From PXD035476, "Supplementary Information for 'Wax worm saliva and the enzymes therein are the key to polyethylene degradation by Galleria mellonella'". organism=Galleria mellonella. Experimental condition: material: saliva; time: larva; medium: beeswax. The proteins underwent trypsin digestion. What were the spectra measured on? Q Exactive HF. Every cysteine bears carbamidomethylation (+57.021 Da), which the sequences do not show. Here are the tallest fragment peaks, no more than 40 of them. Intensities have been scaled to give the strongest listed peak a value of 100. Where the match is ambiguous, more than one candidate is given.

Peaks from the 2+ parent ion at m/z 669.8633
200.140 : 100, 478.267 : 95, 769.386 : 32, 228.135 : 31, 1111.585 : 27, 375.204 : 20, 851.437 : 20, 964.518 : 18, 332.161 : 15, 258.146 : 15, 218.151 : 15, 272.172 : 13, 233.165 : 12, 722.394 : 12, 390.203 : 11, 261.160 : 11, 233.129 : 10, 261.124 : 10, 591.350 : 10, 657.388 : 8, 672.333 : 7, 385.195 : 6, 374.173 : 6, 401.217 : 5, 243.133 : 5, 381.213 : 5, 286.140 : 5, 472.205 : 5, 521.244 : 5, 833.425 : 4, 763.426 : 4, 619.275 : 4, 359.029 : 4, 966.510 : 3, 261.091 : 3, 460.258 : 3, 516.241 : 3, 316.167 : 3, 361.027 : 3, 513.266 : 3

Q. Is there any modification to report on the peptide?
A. No, there is none to report.

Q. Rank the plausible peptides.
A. NIFLEMLPYAK
Confidence in the match: 99%

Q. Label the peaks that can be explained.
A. 200.140 (a(2)) | 218.151 (y(2)) | 228.135 (b(2)) | 233.129 (int PY-CO) | 233.165 (int IF-CO) | 243.133 (int LE) | 261.091 (int EM) | 261.124 (int PY) | 261.160 (int IF) | 332.161 (int PYA) | 374.173 (int LEM) | 375.204 (b(3)) | 381.213 (y(3)) | 390.203 (int FLE) | 460.258 (y(4)-H2O) | 478.267 (y(4)) | 521.244 (int FLEM) | 591.350 (y(5)) | 722.394 (y(6)) | 833.425 (y(7)-H2O) | 851.437 (y(7)) | 964.518 (y(8)) | 1111.585 (y(9))

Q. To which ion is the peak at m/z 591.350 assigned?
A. That's y(5) at m/z 591.350, in other words the last 5 residues (LPYAK), charge 1+.

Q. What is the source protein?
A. Uncharacterized protein LOC113510482 (LOC113510482, A0A6J1WG68), residues 352 to 362.

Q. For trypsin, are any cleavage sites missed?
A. Zero missed sites.